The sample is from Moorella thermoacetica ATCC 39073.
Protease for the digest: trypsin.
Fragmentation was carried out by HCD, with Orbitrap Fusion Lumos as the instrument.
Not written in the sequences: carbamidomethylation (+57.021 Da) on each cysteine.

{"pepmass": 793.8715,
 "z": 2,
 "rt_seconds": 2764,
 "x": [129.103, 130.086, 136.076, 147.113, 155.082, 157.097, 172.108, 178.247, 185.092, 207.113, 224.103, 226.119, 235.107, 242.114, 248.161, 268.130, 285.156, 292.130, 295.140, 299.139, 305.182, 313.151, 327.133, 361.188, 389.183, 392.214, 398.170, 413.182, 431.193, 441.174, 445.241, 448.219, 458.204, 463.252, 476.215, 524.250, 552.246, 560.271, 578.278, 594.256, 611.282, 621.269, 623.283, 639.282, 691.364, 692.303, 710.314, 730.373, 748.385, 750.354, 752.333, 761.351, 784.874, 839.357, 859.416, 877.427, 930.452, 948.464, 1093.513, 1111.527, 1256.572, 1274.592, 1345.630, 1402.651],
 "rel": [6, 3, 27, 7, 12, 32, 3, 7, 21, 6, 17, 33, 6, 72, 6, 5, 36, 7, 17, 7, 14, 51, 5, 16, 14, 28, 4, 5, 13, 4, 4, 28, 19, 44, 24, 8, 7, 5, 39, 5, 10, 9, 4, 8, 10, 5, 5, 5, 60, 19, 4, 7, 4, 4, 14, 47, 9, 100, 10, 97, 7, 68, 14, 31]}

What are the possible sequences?
SPGAYYAEGIDASGTK - 0.99

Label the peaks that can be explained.
129.103 y1-H2O+, 130.086 y1-NH3+, 136.076 imm Y, 147.113 y1+, 155.082 PG internal, 157.097 a2+, 185.092 b2+, 207.113 AY-CO internal, 224.103 b3-H2O+, 226.119 PGA internal, 235.107 AY internal, 242.114 b3+, 248.161 y2+, 285.156 a4+, 292.130 GAY internal, 295.140 b4-H2O+, 299.139 YY-CO internal, 305.182 y3+, 313.151 b4+, 327.133 YY internal, 389.183 PGAY internal, 392.214 y4+, 398.170 AYY internal, 445.241 y5-H2O+, 448.219 a5+, 458.204 b5-H2O+, 463.252 y5+, 476.215 b5+, 552.246 PGAYY internal, 560.271 y6-H2O+, 578.278 y6+, 611.282 a6+, 621.269 b6-H2O+, 623.283 PGAYYA internal, 639.282 b6+, 691.364 y7+, 692.303 b7-H2O+, 710.314 b7+, 730.373 y8-H2O+, 748.385 y8+, 750.354 y15++, 839.357 b8+, 859.416 y9-H2O+, 877.427 y9+, 930.452 y10-H2O+, 948.464 y10+, 1093.513 y11-H2O+, 1111.527 y11+, 1256.572 y12-H2O+, 1274.592 y12+, 1345.630 y13+, 1402.651 y14+

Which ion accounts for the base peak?
The signal at m/z 948.464 corresponds to y10+, namely the last 10 residues (AEGIDASGTK), charge 1+.

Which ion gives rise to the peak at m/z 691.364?
For m/z 691.364, the assignment is y7+: the last 7 residues (IDASGTK), charge 1+.

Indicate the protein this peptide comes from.
DNA-directed RNA polymerase subunit beta (rpoB, Q2RFN9), residues 139 to 154; it is shared, with other genes numbering 1.